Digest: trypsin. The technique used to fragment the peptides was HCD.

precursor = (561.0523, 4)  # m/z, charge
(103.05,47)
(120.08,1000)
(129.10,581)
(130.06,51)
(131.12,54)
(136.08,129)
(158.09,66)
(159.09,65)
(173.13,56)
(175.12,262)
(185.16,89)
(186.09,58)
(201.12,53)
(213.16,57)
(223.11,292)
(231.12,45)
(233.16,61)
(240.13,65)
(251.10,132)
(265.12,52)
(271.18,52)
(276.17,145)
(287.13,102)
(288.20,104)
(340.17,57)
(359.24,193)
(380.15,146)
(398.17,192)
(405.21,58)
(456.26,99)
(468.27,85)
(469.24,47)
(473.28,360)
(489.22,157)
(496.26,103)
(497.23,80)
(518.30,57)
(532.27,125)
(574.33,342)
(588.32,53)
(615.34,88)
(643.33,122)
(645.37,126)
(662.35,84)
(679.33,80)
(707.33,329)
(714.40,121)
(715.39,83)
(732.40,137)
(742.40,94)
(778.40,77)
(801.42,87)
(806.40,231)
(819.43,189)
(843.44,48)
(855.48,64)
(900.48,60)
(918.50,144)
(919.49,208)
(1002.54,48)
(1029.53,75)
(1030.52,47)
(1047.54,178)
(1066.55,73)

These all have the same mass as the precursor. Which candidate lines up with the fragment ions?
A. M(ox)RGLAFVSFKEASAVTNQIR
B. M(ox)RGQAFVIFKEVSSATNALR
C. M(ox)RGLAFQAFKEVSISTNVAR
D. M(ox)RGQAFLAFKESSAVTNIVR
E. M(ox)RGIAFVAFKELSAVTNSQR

(B)
b and y ions matched: 2 for A, 17 for B, 1 for C, 3 for D and 1 for E.

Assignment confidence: secure
Ions assigned:
120.08: Imm-F
473.28: y4
574.33: y5
707.33: b6
175.12: y1
806.40: b7
919.49: b8
359.24: y3
819.43: y8
1047.54: y10
489.22: b4
276.17: internal FK
918.50: y9
732.40: y7
645.37: y6
643.33: b6-CH4SO
288.20: y2
496.26: b5-CH4SO
287.13: internal ATN
456.26: y4-NH3
742.40: b7-CH4SO
185.16: internal VI-CO
801.42: y8-H2O
662.35: b11++
679.33: a6
778.40: a7
1029.53: y10-H2O
1066.55: b9
158.09: y1-NH3
855.48: b8-CH4SO
900.48: y9-H2O
186.09: internal GQ
405.21: internal FKE
213.16: internal VI
518.30: internal IFKE
588.32: y11++
271.18: y2-NH3
1002.54: b9-CH4SO
1030.52: y10-NH3